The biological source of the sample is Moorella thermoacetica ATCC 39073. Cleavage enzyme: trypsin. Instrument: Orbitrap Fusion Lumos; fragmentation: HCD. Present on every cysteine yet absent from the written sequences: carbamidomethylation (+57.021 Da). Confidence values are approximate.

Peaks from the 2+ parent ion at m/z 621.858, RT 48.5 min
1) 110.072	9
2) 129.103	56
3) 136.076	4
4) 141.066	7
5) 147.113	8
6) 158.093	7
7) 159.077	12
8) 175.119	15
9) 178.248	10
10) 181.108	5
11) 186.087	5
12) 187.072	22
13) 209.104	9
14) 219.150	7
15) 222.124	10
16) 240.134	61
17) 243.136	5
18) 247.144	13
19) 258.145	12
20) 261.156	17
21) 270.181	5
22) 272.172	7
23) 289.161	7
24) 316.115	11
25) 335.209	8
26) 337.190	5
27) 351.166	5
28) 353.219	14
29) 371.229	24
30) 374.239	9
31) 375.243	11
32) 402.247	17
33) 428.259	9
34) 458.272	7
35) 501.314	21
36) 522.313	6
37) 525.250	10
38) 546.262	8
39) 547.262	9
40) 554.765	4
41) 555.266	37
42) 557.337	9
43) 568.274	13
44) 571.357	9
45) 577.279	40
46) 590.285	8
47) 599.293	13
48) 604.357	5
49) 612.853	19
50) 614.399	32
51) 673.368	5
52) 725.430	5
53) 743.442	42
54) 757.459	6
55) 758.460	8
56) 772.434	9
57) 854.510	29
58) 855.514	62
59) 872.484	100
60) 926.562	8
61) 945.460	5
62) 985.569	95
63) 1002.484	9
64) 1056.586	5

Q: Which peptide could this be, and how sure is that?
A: EKIEELVLNR - 99%

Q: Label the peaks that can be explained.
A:
158.093 y1-NH3
175.119 y1
240.134 b2-H2O
243.136 int. IE
258.145 b2
289.161 y2
353.219 b3-H2O
371.229 b3
402.247 y3
501.314 y4
557.337 y9++
612.853 prec-H2O++
614.399 y5
725.430 y6-H2O
743.442 y6
872.484 y7
985.569 y8
Probable second peptide in the scan: GEEAPSVLSVPR (2+, m/z 620.83): b2 187.072, y2 272.172, b3 316.115, y4 458.272, y5 571.357, y7 757.459, y8 854.510